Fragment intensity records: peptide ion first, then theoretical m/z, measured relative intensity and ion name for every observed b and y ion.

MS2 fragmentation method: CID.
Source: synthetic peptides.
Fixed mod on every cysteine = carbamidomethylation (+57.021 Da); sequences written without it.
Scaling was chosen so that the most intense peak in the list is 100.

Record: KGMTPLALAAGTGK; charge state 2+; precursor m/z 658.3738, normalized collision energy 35
204.134 / 3% (y2)
305.182 / 4% (y3)
309.184 / 2% (y7^2+)
317.164 / 3% (b3)
344.703 / 3% (y8^2+)
362.203 / 9% (y4)
401.245 / 7% (y9^2+)
418.212 / 14% (b4)
433.241 / 12% (y5)
442.257 / 2% (b9^2+)
449.771 / 4% (y10^2+)
504.278 / 18% (y6)
556.810 / 2% (b12^2+)
585.321 / 4% (b13^2+)
594.326 / 2% (y13^2+)
617.362 / 13% (y7)
628.349 / 6% (b6)
688.399 / 12% (y8)
699.386 / 7% (b7)
801.483 / 5% (y9)
812.470 / 11% (b8)
883.507 / 11% (b9)
898.536 / 100% (y10)
954.544 / 10% (b10)
999.583 / 18% (y11)
1011.566 / 5% (b11)
1112.613 / 9% (b12)
1130.624 / 7% (y12)
1169.635 / 9% (b13)
1187.645 / 36% (y13)

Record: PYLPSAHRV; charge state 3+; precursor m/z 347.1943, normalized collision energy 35
118.086 / 2% (y1)
206.127 / 26% (y3^2+)
241.645 / 14% (y4^2+)
261.123 / 25% (b2)
274.187 / 9% (y2)
285.161 / 5% (y5^2+)
333.688 / 97% (y6^2+)
374.207 / 20% (b3)
383.698 / 3% (b7^2+)
390.230 / 100% (y7^2+)
411.246 / 49% (y3)
461.748 / 8% (b8^2+)
471.260 / 43% (b4)
482.283 / 23% (y4)
558.292 / 8% (b5)
569.315 / 14% (y5)
629.329 / 2% (b6)
666.368 / 23% (y6)

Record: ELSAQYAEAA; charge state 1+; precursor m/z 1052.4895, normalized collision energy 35
524.235 / 3% (y5)
529.262 / 4% (b5)
652.294 / 4% (y6)
692.325 / 12% (b6)
723.331 / 2% (y7)
763.362 / 23% (b7)
810.363 / 4% (y8)
892.405 / 49% (b8)
923.447 / 2% (y9)
963.442 / 100% (b9)

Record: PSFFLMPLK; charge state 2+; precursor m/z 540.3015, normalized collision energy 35
185.092 / 19% (b2)
244.649 / 2% (y4^2+)
260.197 / 2% (y2)
332.160 / 11% (b3)
357.250 / 46% (y3)
448.259 / 6% (y7^2+)
479.229 / 16% (b4)
488.290 / 41% (y4)
491.775 / 2% (y8^2+)
592.313 / 20% (b5)
601.374 / 46% (y5)
723.353 / 28% (b6)
748.443 / 93% (y6)
820.406 / 2% (b7)
895.511 / 100% (y7)
933.490 / 19% (b8)
982.543 / 53% (y8)

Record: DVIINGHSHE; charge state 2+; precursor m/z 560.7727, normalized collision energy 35
215.103 / 29% (b2)
283.620 / 8% (y5^2+)
285.119 / 4% (y2)
328.187 / 42% (b3)
340.641 / 6% (y6^2+)
372.151 / 11% (y3)
397.183 / 12% (y7^2+)
441.271 / 11% (b4)
453.725 / 100% (y8^2+)
487.246 / 26% (b9^2+)
503.259 / 20% (y9^2+)
509.210 / 9% (y4)
566.232 / 4% (y5)
612.335 / 2% (b6)
680.275 / 74% (y6)
749.394 / 7% (b7)
793.359 / 86% (y7)
836.426 / 3% (b8)
906.443 / 28% (y8)
973.485 / 5% (b9)